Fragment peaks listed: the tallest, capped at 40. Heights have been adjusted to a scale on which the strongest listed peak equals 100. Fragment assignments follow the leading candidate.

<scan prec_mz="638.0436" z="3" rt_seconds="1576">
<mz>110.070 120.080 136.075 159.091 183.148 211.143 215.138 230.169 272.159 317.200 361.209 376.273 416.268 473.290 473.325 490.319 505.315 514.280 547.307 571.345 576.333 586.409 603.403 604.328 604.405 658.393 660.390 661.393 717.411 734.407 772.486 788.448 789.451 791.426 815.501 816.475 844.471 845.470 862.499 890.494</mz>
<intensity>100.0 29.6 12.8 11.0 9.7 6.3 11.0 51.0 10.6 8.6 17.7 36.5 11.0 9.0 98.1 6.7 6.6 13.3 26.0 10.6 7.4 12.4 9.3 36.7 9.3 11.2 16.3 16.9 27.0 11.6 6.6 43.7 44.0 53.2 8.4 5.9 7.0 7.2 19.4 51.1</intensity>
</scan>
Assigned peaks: 376.273 [y1] | 473.325 [y2] | 586.409 [y3] | 772.486 [y4] | 361.209 [b1] | 571.345 [b3] | 734.407 [b4] | 791.426 [b5] | 890.494 [b6] | 514.280 [b7²⁺] | 862.499 [a6] | 183.148 [internal-PL-CO] | 211.143 [internal-PL] | 110.070 [immonium H] | 136.075 [immonium Y] | 159.091 [immonium W] | 230.169 [intact tag]
Interpretation: [TMT6plex]-MPLYGVHLWLPK[TMT6plex]
How sure: near certain
Other candidates: none
Monoisotopic mass: 1911.1210 Da | Error: -6.3 ppm | Explained intensity: 59% | Bond coverage: 10 of 11 | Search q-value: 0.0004 | Residues whose order the peaks leave open: P2-L3

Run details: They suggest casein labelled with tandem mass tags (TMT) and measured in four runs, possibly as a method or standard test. The protease used was trypsin. For these spectra the fragmentation method was HCD.